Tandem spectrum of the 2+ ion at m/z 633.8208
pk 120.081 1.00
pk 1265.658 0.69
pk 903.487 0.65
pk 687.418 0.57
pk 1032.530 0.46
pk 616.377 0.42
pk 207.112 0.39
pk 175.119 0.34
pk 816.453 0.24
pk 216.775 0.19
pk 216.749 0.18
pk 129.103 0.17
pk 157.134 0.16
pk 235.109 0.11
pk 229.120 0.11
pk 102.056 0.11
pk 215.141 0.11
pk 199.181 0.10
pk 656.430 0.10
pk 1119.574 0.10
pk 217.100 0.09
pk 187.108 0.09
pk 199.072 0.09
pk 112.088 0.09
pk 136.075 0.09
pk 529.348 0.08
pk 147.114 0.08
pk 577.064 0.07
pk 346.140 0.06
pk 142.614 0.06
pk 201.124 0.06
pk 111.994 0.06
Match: FSESEASQILR (confidence 99%)
Calculated mass: 1265.6252 Da; Mass error: +1.5 ppm; Backbone bonds with an ion: 8 of 10; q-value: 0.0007; Source protein: Ribosomal protein S6 kinase alpha-4 (RPS6KA4, O75676); Location: 501-511; Protein's organism: Homo sapiens
Fragment annotation:
pk 120.081 1.00 imm. F
pk 1265.658 0.69 unassigned
pk 903.487 0.65 y8
pk 687.418 0.57 y6
pk 1032.530 0.46 y9
pk 616.377 0.42 y5
pk 207.112 0.39 a2
pk 175.119 0.34 y1
pk 816.453 0.24 y7
pk 216.775 0.19 unassigned
pk 216.749 0.18 unassigned
pk 129.103 0.17 unassigned
pk 157.134 0.16 unassigned
pk 235.109 0.11 b2
pk 229.120 0.11 unassigned
pk 102.056 0.11 imm. E
pk 215.141 0.11 unassigned
pk 199.181 0.10 unassigned
pk 656.430 0.10 unassigned
pk 1119.574 0.10 y10
pk 217.100 0.09 b2-H2O
pk 187.108 0.09 unassigned
pk 199.072 0.09 unassigned
pk 112.088 0.09 imm. R-NH3
pk 136.075 0.09 unassigned
pk 529.348 0.08 y4
pk 147.114 0.08 unassigned
pk 577.064 0.07 unassigned
pk 346.140 0.06 b3-H2O
pk 142.614 0.06 unassigned
pk 201.124 0.06 unassigned
pk 111.994 0.06 unassigned

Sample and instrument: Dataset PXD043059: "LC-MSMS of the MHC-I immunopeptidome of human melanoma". In terms of species, the sample is from Homo sapiens. The sample: extract: MHC class I immunoprecipitated peptides. Prep note: protease digestion skipped. MS instrument: orbitrap.